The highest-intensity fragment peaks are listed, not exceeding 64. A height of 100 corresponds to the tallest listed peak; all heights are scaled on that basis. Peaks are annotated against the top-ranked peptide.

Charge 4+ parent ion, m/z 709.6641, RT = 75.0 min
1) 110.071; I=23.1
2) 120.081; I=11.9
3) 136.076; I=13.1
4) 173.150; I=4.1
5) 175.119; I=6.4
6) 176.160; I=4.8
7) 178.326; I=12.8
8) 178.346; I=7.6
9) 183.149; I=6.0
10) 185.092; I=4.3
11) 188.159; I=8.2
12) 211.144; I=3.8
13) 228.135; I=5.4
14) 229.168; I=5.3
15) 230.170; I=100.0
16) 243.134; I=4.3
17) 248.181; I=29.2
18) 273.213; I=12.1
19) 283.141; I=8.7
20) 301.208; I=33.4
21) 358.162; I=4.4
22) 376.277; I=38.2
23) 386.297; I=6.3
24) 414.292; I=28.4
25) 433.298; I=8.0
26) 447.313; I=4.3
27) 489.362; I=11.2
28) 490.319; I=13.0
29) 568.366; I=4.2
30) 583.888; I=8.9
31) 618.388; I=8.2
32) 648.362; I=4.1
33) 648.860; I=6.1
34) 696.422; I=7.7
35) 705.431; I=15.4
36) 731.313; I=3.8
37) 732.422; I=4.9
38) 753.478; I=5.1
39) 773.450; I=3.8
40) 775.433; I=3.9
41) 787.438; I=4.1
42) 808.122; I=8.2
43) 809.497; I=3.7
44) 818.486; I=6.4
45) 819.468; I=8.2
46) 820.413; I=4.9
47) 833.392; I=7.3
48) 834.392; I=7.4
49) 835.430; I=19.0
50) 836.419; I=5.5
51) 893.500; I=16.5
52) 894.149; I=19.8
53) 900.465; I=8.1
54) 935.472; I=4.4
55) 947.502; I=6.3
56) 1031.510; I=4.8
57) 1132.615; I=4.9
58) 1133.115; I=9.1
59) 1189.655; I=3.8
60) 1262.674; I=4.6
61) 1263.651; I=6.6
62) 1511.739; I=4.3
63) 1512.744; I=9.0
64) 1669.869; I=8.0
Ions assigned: y1 at 376.277 | y2 at 433.298 | y3 at 490.319 | y5 at 732.422 | y13 at 1669.869 | y18 3+ at 808.122 | b1 at 301.208 | b2 at 414.292 | b4 at 568.366 | b5 at 696.422 | b7 2+ at 583.888 | a1 at 273.213 | a2 at 386.297 | int(PGQ) at 283.141 | int(PGQLK[TMT6plex]) at 753.478 | imm(F) at 120.081 | cleaved tag at 230.170
Ranked matches:
#1 [TMT6plex]-ALPGQLK[TMT6plex]PFETLLSQNQGGK[TMT6plex] and a sodium ion in place of a proton (+21.982 Da), position not fixed by the fragments | fairly high, 90%
Protein match: Glutathione S-transferase P (GSTP1, P09211) | Neutral mass: 2834.627 Da

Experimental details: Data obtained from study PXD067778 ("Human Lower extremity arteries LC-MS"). The sample material stems from Homo sapiens. Recorded for this sample: material: lower extremity artery. The protein sample was treated with trypsin for digestion. Mass spectrometer TripleTOF 5600, fragmentation HCD.